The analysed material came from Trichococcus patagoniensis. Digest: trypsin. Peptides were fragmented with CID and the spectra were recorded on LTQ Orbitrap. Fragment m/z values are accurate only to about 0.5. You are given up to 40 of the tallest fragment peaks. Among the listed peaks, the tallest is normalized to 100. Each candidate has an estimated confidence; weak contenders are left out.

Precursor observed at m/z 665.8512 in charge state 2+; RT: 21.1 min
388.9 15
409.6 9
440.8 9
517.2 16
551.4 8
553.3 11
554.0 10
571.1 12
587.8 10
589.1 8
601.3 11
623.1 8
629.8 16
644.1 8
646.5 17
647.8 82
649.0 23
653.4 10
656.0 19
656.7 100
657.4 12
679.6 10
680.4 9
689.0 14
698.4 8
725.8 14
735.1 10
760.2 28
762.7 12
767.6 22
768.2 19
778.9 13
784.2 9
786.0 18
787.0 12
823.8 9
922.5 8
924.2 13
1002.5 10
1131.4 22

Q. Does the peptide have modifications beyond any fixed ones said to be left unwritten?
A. Nope.

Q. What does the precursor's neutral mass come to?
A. 1329.688 Da. Working: subtract the proton mass 1.00728 from the m/z, then multiply by 2.

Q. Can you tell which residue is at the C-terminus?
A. Lysine, K.

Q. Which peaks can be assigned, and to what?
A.
  517.2 y4
  760.2 y7 +ATA
  1002.5 y9 +EL
  1131.4 y10 +E
  571.1 b5
  554.0 b5-17
  924.2 b9-18
  656.7 prec-18(2+)

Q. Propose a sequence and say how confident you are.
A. QAEELATAQELK [0.99]

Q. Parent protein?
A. Large ribosomal subunit protein bL9 (rplI, A0A2T5III4), residues 57 to 68.

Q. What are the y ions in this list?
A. y4, y7, y9 and y10.

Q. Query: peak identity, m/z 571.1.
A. At m/z 571.1 the ion is b5, which denotes the first 5 residues (QAEEL), charge 1+.